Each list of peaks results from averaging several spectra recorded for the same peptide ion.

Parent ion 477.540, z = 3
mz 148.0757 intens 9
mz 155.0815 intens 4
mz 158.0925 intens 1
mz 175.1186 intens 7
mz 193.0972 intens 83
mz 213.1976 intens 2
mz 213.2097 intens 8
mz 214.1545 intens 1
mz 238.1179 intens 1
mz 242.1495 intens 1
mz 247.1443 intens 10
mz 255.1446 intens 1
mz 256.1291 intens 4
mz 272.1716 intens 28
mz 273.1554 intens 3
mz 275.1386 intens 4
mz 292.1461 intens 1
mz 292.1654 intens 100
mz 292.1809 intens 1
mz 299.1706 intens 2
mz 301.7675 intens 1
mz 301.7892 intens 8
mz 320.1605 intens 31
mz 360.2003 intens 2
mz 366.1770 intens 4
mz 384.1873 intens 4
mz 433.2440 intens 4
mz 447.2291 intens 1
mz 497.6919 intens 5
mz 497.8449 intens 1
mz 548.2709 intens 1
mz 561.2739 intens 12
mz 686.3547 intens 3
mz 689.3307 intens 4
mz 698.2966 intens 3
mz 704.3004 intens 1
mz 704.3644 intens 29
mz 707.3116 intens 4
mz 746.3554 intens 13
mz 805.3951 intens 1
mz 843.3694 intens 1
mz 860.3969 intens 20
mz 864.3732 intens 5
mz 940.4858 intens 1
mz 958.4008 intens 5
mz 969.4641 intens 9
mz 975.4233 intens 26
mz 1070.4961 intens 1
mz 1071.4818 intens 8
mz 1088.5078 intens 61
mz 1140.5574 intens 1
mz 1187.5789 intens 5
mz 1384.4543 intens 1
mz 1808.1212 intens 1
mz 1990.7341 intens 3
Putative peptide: Y[Phospho]VLDNGQGGSGQR
ID confidence: secure
Alternative assignments: none found
Modifications: phosphorylation on Y1; Chemical formula: C55H88N19O24P; Calculated monoisotopic mass: 1429.5987 Da; Protein: Tryptophan biosynthesis protein TrpCF (trpC, P00909); Organism: Escherichia coli; Stretches of unproven order: G11-Q12
Peak annotations: 158.0925 y1-NH3 | 175.1186 y1 | 360.2003 y3 | 447.2291 y4 | 561.2739 y6 | 689.3307 y7 | 746.3554 y8 | 843.3694 y9-NH3 | 860.3969 y9 | 958.4008 y10-NH3 | 975.4233 y10 | 1070.4961 y11-H2O | 1071.4818 y11-NH3 | 1088.5078 y11 | 1187.5789 y12

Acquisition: Origin (species): Escherichia coli. Note that fragmentation was by HCD.